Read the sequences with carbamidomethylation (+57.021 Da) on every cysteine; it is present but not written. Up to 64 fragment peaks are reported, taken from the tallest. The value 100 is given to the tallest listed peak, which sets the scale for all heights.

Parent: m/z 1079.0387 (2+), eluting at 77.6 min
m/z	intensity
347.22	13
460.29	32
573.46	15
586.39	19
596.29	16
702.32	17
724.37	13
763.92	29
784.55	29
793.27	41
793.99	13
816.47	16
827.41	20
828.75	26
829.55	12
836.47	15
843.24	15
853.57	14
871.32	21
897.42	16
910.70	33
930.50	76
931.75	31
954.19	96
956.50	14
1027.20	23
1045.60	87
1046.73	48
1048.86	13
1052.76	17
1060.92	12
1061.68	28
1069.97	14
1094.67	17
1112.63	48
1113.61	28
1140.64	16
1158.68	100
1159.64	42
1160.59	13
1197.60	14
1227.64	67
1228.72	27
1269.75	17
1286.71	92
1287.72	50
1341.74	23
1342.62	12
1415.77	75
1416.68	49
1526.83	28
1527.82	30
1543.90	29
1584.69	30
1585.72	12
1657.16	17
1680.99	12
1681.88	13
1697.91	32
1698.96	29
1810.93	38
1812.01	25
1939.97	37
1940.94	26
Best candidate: SYSYLQEKLDNNEIIEAK, 99%
Molecular formula: C95H149N23O34
Monoisotopic mass: 2156.0637 Da
Precursor error: -0.4 ppm
Protein's organism: Staphylococcus aureus
Order not shown by the fragments: S1-Y2, Y4-L5, A17-K18
Fragment assignments:
347.22	13	y3
460.29	32	y4
573.46	15	y5
586.39	19	a5
596.29	16	b5-H2O
702.32	17	y6
724.37	13	b6-H2O
763.92	29	?
784.55	29	?
793.27	41	?
793.99	13	?
816.47	16	y7
827.41	20	?
828.75	26	?
829.55	12	?
836.47	15	?
843.24	15	?
853.57	14	?
871.32	21	b7
897.42	16	?
910.70	33	y15 2+
930.50	76	y8
931.75	31	?
954.19	96	y16 2+
956.50	14	?
1027.20	23	?
1045.60	87	y9
1046.73	48	y9 iso1
1048.86	13	?
1052.76	17	?
1060.92	12	?
1061.68	28	?
1069.97	14	prec-H2O 2+
1094.67	17	b9-H2O
1112.63	48	b9
1113.61	28	b9 iso1
1140.64	16	y10-H2O
1158.68	100	y10
1159.64	42	y10 iso1
1160.59	13	?
1197.60	14	?
1227.64	67	b10
1228.72	27	b10 iso1
1269.75	17	y11-NH3
1286.71	92	y11
1287.72	50	y11 iso1
1341.74	23	b11
1342.62	12	b11 iso1
1415.77	75	y12
1416.68	49	y12 iso1
1526.83	28	y13-NH3
1527.82	30	y13-NH3 iso1
1543.90	29	y13
1584.69	30	b13
1585.72	12	b13 iso1
1657.16	17	?
1680.99	12	?
1681.88	13	?
1697.91	32	b14
1698.96	29	b14 iso1
1810.93	38	b15
1812.01	25	b15 iso1
1939.97	37	b16
1940.94	26	b16 iso1

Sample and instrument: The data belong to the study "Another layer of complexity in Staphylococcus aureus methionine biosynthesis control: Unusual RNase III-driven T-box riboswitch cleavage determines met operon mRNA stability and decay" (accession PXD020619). Biological source: Staphylococcus aureus subsp. aureus str. Newman. Conditions of this sample: strain: Newman; material: cells; medium: chemically defined medium without methionine; treatment: methionine addition after methionine deprivation; dose: 10 mM methionine; time: 60 min after methionine addition; method: Orbitrap Elite, label-free. Enzymatic digestion was performed using trypsin. Ion dissociation was performed by CID. MS2 resolution: low (0.5 m/z tolerance).